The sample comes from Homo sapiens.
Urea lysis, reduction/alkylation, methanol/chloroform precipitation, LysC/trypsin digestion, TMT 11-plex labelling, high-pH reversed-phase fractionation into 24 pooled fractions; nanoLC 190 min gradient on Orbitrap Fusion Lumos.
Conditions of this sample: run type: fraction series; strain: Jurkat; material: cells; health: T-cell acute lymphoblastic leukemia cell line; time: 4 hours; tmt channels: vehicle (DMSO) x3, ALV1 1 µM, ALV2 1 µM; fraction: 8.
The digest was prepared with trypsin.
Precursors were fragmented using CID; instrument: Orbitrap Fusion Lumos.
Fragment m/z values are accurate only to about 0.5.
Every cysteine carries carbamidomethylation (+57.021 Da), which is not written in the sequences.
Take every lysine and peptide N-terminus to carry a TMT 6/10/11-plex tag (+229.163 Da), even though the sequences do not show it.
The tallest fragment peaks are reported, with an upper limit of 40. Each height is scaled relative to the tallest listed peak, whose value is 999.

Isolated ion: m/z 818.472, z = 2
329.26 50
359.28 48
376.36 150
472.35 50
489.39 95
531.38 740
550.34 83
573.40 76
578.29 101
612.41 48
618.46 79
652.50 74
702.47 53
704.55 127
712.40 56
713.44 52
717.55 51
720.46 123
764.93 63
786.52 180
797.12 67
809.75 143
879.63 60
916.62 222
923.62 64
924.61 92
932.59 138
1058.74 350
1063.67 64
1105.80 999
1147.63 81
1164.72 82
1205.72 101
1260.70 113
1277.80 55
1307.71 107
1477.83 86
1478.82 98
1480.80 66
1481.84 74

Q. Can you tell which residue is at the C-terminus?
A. Lysine [K].

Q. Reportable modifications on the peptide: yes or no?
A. Modifications to report: none.

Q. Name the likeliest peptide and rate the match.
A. EITFPDQTVK, 99%

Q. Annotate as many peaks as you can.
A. 376.36 is y1+ | 472.35 is b2+ | 573.40 is b3+ | 702.47 is b4-H2O+ | 704.55 is y4+ | 720.46 is b4+ | 809.75 is parent-H2O++ | 916.62 is y6+ | 932.59 is b6+ | 1063.67 is y7+ | 1147.63 is y8-NH3+ | 1164.72 is y8+ | 1260.70 is b9+ | 1277.80 is y9+

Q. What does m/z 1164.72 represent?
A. What appears at m/z 1164.72 is y8+, namely the last 8 residues (TFPDQTVK), charge 1+.

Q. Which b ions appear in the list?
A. b2, b3, b4, b6 and b9.

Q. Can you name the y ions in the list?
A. y1, y4, y6, y7, y8 and y9.